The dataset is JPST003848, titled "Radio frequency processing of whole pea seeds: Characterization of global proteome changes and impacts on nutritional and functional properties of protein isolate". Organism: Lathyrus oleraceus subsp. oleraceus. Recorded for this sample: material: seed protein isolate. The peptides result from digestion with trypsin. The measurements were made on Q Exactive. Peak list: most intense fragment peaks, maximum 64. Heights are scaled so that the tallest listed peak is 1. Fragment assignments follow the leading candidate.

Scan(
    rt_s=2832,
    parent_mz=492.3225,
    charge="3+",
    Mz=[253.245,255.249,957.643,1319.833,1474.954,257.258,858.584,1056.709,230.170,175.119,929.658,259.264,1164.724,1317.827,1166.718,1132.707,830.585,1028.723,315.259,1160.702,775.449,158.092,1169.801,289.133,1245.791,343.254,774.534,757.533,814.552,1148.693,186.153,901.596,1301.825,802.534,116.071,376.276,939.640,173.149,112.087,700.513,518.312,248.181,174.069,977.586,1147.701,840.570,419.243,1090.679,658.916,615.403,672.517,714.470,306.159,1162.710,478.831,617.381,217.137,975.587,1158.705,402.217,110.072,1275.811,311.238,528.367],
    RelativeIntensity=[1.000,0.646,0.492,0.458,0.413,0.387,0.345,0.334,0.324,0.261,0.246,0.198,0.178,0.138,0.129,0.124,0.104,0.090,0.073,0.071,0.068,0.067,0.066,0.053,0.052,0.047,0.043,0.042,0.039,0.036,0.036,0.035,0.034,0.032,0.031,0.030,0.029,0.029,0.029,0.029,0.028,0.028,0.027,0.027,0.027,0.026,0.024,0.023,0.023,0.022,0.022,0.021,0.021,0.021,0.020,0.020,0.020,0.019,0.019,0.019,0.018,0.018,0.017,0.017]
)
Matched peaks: 112.087 -> imm. R-NH3, 158.092 -> y1-NH3, 175.119 -> y1, 230.170 -> intact tag, 289.133 -> y2-NH3, 306.159 -> y2, 315.259 -> a1, 343.254 -> b1, 402.217 -> y3-NH3, 419.243 -> y3, 518.312 -> y4, 615.403 -> internal K(+229.16)GTV, 617.381 -> y5, 672.517 -> a2, 700.513 -> b2, 757.533 -> b3, 775.449 -> y7, 830.585 -> a4, 840.570 -> b4-H2O, 858.584 -> b4, 929.658 -> a5, 939.640 -> b5-H2O, 957.643 -> b5, 1028.723 -> a6, 1056.709 -> b6, 1132.707 -> y8, 1169.801 -> b7, 1474.954 -> p
Proposed peptide: (+229.16)-IK(+229.16)GTVVLMR, probability 0.99
Modified residues: a TMT 6/10/11-plex tag on the N-terminus and a TMT 6/10/11-plex tag on K2
Chemical formula: C61[13C]8H125N15[15N]2O15S
Monoisotopic mass: 1473.9471 Da
Precursor error: -1.0 ppm
Matched intensity: 46%
Bonds covered: 8 of 8
Measured neutral mass: 1473.946 Da
Stretches of unproven order: none